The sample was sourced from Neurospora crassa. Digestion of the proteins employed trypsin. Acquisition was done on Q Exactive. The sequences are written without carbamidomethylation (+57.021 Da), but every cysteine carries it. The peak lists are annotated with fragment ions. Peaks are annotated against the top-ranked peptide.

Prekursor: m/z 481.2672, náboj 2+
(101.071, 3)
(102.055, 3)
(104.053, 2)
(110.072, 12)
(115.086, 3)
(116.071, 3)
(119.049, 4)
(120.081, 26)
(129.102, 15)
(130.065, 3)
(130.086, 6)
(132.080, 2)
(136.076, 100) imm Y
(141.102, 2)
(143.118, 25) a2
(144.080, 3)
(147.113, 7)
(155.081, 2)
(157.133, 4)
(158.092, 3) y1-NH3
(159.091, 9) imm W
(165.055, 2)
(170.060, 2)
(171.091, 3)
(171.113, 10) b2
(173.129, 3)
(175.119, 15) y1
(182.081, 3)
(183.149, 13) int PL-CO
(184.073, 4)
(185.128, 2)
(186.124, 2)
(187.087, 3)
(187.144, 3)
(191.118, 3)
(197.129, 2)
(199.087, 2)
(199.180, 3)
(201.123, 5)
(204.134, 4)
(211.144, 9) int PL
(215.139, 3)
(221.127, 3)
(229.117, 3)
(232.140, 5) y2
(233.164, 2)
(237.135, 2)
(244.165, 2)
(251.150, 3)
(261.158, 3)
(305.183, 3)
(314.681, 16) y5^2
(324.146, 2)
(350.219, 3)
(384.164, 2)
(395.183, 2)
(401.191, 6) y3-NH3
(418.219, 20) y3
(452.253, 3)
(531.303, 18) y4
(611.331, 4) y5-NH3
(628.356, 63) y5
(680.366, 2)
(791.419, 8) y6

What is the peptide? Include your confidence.
GLYPLWGR (prob. 99%)